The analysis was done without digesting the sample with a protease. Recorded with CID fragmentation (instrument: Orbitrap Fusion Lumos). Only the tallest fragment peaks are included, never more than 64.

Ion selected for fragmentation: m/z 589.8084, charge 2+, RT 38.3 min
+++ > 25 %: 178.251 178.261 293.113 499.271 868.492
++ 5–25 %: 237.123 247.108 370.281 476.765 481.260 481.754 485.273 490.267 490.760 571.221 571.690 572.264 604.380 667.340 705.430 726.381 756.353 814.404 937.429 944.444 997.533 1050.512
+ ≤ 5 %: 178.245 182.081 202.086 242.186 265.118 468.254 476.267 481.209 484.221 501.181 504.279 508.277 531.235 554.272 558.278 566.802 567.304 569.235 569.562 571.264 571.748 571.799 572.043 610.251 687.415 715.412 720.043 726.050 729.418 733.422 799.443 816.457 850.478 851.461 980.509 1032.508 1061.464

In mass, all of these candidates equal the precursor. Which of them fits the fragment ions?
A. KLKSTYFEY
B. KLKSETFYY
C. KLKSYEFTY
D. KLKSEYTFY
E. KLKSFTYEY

Answer E: KLKSFTYEY. Compare the matched b and y ions: 8 for A, 8 for B, 7 for C, 8 for D and 10 for E.

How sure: 0.99
Assignments:
m/z 182.08: y1
m/z 242.19: b2
m/z 293.11: y2-H2O
m/z 370.28: b3
m/z 490.27: b8-H2O++
m/z 490.76: b8-NH3++
m/z 499.27: b8++
m/z 604.38: b5
m/z 687.42: b6-H2O
m/z 705.43: b6
m/z 850.48: b7-H2O
m/z 851.46: b7-NH3
m/z 868.49: b7
m/z 937.43: y7
m/z 980.51: b8-NH3
m/z 997.53: b8
m/z 1032.51: y8-H2O
m/z 1050.51: y8